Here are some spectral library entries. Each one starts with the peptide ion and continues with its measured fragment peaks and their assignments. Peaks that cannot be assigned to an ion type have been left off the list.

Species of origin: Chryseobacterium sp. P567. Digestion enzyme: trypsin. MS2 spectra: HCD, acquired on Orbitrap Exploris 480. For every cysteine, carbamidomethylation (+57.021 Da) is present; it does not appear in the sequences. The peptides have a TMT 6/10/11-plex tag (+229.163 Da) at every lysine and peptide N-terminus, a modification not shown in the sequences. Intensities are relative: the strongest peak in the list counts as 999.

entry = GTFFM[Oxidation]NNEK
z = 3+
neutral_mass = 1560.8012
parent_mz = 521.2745
Mass	rel. int.	Ion
120.081	999	immonium F
230.170	357	whole tag
262.085	39	int M[Oxidation]N
287.191	33	b_1
360.245	49	a_2
376.276	565	y_1
388.239	236	b_2
487.308	176	y_2-H2O
505.318	298	y_2
507.311	195	a_3
517.297	41	b_3-H2O
535.307	884	b_3
602.333	69	y_3-NH3
619.360	140	y_3
654.381	250	a_4
682.376	612	b_4
716.377	116	y_4-NH3
733.403	127	y_4
765.412	48	b_5-CH4SO
829.409	53	b_5
879.456	34	b_6-CH4SO
943.458	25	b_6
//
Chance of being right: 99%

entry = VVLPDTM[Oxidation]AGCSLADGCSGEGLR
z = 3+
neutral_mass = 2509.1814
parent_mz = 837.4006
Mass	rel. int.	Ion
133.043	104	immonium C(cam)
175.119	200	y_1
230.170	534	whole tag
329.239	135	b_1
345.224	179	y_3
428.307	295	b_2
531.289	87	y_5
541.391	999	b_3
618.319	143	y_6
753.470	400	b_5
835.371	691	y_8
854.517	294	b_6
950.398	505	y_9
1001.553	154	b_7
1021.434	704	y_10
1129.613	93	b_9
1134.517	230	y_11
1221.552	251	y_12
1381.579	96	y_13
1438.604	130	y_14
//
Chance of being right: 99%